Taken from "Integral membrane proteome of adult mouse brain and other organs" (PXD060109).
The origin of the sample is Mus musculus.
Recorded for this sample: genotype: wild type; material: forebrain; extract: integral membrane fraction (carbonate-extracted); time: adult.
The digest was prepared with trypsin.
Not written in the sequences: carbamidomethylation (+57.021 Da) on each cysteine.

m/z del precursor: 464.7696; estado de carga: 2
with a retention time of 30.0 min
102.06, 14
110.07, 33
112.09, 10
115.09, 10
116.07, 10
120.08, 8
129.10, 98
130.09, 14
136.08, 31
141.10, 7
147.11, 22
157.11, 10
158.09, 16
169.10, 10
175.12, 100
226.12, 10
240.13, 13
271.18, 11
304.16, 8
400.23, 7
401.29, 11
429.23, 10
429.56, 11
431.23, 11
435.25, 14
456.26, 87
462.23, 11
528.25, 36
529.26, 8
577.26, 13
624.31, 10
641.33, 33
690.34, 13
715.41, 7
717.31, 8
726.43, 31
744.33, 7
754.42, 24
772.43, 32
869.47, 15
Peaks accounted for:
175.12  y1
401.29  y3
772.43  y7
528.25  b5
641.33  b6
754.42  b7
157.11  y1-H2O
158.09  y1-NH3
271.18  y2-NH3
624.31  b6-NH3
726.43  a7
456.26  precursor-NH3++
102.06  imm E
112.09  imm R-NH3
Hits: {"RNGEALIR": 0.95}
Modified residues: none
Molecular formula: C38H69N15O12
Backbone bonds with an ion: 4 of 7
Source protein: Epithelial splicing regulatory protein 2 (Esrp2, Q8K0G8)
Precursor neutral mass: 927.525 Da